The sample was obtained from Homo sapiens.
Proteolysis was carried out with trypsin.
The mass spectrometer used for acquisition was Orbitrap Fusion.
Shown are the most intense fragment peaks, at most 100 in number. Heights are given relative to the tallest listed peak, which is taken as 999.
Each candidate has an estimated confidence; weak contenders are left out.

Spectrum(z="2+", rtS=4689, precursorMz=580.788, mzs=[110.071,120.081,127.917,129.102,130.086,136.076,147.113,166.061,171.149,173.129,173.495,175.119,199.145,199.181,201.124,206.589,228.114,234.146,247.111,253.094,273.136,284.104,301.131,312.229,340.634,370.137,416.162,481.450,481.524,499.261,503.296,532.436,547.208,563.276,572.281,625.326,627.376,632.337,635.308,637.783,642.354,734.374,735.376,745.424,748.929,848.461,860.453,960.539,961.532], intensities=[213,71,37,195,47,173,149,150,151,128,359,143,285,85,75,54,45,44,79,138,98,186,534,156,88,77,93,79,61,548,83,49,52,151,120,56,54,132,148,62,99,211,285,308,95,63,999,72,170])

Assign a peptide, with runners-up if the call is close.
1. YHDLEQSIR [0.99]

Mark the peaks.
110.071 → immonium H
136.076 → immonium Y
173.129 → internal SI-CO
175.119 → y1
201.124 → internal SI
253.094 → internal HD
273.136 → a2
301.131 → b2
416.162 → b3
499.261 → y8 2+
503.296 → y4
572.281 → p-NH3 2+
632.337 → y5
745.424 → y6
860.453 → y7

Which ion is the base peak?
m/z 860.453 is identified as y7, representing the last 7 residues (DLEQSIR), charge 1+.

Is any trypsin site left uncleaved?
No missed sites.

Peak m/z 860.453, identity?
What appears at m/z 860.453 is y7, namely the last 7 residues (DLEQSIR), charge 1+.